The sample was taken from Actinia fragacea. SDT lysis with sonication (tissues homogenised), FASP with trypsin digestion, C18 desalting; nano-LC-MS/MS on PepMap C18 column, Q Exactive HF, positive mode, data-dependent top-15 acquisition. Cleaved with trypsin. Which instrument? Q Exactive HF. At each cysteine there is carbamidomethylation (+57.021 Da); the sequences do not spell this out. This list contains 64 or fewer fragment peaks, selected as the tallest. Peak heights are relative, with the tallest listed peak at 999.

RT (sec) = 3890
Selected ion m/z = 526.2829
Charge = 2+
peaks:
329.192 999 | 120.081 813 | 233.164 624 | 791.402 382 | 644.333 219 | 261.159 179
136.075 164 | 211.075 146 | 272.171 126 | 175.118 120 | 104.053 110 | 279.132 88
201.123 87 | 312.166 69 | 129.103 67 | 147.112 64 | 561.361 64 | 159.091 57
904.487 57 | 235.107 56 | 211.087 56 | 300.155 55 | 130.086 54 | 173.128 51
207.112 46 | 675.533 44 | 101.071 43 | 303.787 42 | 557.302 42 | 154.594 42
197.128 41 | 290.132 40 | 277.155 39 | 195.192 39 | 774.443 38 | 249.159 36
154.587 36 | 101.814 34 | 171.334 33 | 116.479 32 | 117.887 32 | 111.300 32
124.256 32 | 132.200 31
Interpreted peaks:
120.081 → imm(F)
173.128 → internal-SI-CO
175.118 → y1
201.123 → internal-SI
207.112 → internal-FS-CO
233.164 → a2
235.107 → internal-FS
261.159 → b2
312.166 → y3-NH3
329.192 → y3
557.302 → y5
644.333 → y6
791.402 → y7
904.487 → y8
Top hit: FLFSIDPGR, very strong
From protein: Metalloendopeptidase (LOC116307179, A0A6P8J5J0)
Order taken from the database: I5-D6, P7-G8